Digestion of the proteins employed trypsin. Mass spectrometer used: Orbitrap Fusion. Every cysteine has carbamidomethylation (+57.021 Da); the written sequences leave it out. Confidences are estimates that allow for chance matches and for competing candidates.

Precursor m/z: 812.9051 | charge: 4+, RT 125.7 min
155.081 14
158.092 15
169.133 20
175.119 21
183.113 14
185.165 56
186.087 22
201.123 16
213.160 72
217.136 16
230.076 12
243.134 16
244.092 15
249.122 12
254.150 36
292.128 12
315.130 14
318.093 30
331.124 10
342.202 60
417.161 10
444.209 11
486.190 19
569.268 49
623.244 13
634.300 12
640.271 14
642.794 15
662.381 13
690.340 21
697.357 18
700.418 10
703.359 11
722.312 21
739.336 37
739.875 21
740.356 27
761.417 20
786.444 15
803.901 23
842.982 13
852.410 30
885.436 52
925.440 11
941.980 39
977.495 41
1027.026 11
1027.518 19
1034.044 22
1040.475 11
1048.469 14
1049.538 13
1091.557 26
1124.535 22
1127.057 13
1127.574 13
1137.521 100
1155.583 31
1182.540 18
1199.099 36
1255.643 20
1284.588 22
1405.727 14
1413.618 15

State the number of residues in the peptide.
30 amino acid residues.

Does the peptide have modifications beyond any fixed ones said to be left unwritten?
No, there is none to report.

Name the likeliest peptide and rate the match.
* NAEGNPGVLSGADLALYQVIEREPVCASYR (prob. 99%)

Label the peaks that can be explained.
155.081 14 PG internal
158.092 15 a2
169.133 20 n/a
175.119 21 y1
183.113 14 LS-H2O internal
185.165 56 VL-CO internal
186.087 22 b2
201.123 16 LS internal
213.160 72 VL internal
217.136 16 n/a
230.076 12 n/a
243.134 16 IE internal
244.092 15 GAD internal
249.122 12 n/a
254.150 36 PGV internal
292.128 12 YQ internal
315.130 14 b3
318.093 30 n/a
331.124 10 SGAD internal
342.202 60 VIE internal
417.161 10 n/a
444.209 11 n/a
486.190 19 b5
569.268 49 y9++
623.244 13 b7-NH3
634.300 12 n/a
640.271 14 b7
642.794 15 n/a
662.381 13 n/a
690.340 21 y11++
697.357 18 n/a
700.418 10 n/a
703.359 11 n/a
722.312 21 b8-NH3
739.336 37 b8
739.875 21 y12++
740.356 27 n/a
761.417 20 n/a
786.444 15 n/a
803.901 23 y13++
842.982 13 n/a
852.410 30 b9
885.436 52 y14++
925.440 11 n/a
941.980 39 y15++
977.495 41 y16++
1027.026 11 n/a
1027.518 19 n/a
1034.044 22 y17++
1040.475 11 n/a
1048.469 14 n/a
1049.538 13 n/a
1091.557 26 y18++
1124.535 22 n/a
1127.057 13 y19++
1127.574 13 n/a
1137.521 100 n/a
1155.583 31 y20++
1182.540 18 b13
1199.099 36 b23++
1255.643 20 y22++
1284.588 22 n/a
1405.727 14 n/a
1413.618 15 n/a

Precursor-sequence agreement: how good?
-0.6 ppm, based on a calculated m/z of 812.9056.

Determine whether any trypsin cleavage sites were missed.
Missed cleavage count: 1; located after R22.